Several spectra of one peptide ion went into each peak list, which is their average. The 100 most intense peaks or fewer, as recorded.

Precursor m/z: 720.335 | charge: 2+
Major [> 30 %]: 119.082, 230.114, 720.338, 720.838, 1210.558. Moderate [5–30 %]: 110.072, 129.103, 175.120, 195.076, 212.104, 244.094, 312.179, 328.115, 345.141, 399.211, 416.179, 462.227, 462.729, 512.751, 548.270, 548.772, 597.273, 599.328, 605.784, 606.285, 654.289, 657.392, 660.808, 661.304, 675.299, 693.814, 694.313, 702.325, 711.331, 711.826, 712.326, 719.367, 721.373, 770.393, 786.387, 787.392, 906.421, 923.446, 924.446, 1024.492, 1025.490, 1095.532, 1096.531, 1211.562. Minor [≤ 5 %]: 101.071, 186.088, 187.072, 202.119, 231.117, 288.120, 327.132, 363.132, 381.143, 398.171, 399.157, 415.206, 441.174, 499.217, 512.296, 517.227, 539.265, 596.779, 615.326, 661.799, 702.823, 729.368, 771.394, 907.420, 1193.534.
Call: TQDATHGN[+15.9949]SLSHR [high]
Theoretical neutral mass: 1438.6549 Da
Peak labels: y1 175.120, y2 312.179, y3 399.211, y4 512.296, y5 599.328, y6 729.368, y7 786.387, y8 923.446, y8^2 462.227, y9 1024.492, y9^2 512.751, y10 1095.532, y10^2 548.270, y11 1210.558, y11^2 605.784, b2 230.114, b3 345.141, b4 416.179, b5 517.227, b6 654.289, y8-NH3 906.421, y10-H2O^2 539.265, y11-NH3 1193.534, y11-H2O^2 596.779, y11-NH3^2 597.273, y12-H2O^2 660.808, y12-NH3^2 661.304, b2-H2O 212.104, b3-H2O 327.132, b3-NH3 328.115, b4-H2O 398.171, b4-NH3 399.157, b5-H2O 499.217, a2 202.119, parent^2 720.338, internal DA 187.072, internal QD 244.094, internal DAT 288.120, Q immonium 101.071, H immonium 110.072, b2+i 231.117, y8^2+i 462.729, y10^2+i 548.772, y11^2+i 606.285, y12-NH3^2+i 661.799, parent^2+i 720.838, y7+i 787.392, y8-NH3+i 907.420, y8+i 924.446, y9+i 1025.490, y10+i 1096.531, y11+i 1211.562

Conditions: The sample comes from Escherichia coli. Tandem mass spectra were obtained by HCD.